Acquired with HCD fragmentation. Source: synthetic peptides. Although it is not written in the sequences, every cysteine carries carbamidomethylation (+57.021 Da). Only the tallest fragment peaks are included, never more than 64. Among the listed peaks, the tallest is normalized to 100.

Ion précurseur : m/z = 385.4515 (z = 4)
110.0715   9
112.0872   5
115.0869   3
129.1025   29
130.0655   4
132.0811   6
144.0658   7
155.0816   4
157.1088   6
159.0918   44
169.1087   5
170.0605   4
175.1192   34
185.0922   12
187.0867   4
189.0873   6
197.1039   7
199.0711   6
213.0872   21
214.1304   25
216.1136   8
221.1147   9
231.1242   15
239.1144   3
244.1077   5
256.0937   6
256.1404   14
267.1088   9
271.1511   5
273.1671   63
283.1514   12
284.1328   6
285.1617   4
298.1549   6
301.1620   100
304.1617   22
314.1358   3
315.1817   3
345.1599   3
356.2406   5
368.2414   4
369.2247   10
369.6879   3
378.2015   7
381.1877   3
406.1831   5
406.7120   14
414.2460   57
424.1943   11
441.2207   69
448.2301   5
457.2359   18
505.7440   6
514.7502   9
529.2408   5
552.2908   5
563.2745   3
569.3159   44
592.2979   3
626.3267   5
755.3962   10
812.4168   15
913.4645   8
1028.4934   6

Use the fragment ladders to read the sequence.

The precursor is at m/z 385.4515, its charge is 4+, and its neutral mass is 1537.777 Da.

y series from the C-terminal end, starting value H2O + H+ (19.018):
y1 175.1192: +156.1014 = R
y2 304.1617: +129.0425 = E
y3 441.2207: +137.0590 = H
y4 569.3159: +128.0952 = K
y5 755.3962: +186.0803 = W
y6 812.4168: +57.0206 = G
y7 913.4645: +101.0477 = T
y8 1028.4934: +115.0289 = D
The last y ion falls 510.29 short of MH+, which corresponds to a gap (residues unknown)

Stepping through the b ions from the N-terminus, beginning from a proton (1.007):
b2 214.1304: +213.1231 = a gap, perhaps G + R, or N + V
b3 301.1620: +87.0316 = S
b4 414.2460: +113.0840 = L/I
b6 626.3267: +212.0807 = a gap, perhaps D + P

b 414.2460 plus y 1028.4934 differs from the neutral mass plus two protons by 97.05 = P

What the steps support is [213.1231 Da]SLPDTGWKHER; they leave the rest open. L is written for L/I.

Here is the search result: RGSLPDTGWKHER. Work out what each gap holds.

The gap of 213.1231 is RG, calculated 213.123.
Whole peptide: calculated 1537.775 Da, measured 1537.777.

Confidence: very strong
Annotation:
175.1192 → y_1
304.1617 → y_2
441.2207 → y_3
221.1147 → y_3++
569.3159 → y_4
285.1617 → y_4++
755.3962 → y_5
378.2015 → y_5++
812.4168 → y_6
406.7120 → y_6++
913.4645 → y_7
457.2359 → y_7++
1028.4934 → y_8
514.7502 → y_8++
563.2745 → y_9++
214.1304 → b_2
301.1620 → b_3
414.2460 → b_4
626.3267 → b_6
157.1088 → y_1-H2O
424.1943 → y_3-NH3
552.2908 → y_4-NH3
369.6879 → y_5-NH3++
448.2301 → y_7-H2O++
505.7440 → y_8-H2O++
197.1039 → b_2-NH3
283.1514 → b_3-H2O
284.1328 → b_3-NH3
273.1671 → a_3
185.0922 → int(PD-CO)
213.0872 → int(PD)
216.1136 → int(GW-CO)
239.1144 → int(HE-CO)
244.1077 → int(GW)
267.1088 → int(HE)
314.1358 → int(PDT)
315.1817 → int(WK)
110.0715 → imm H
112.0872 → imm R-NH3
159.0918 → imm W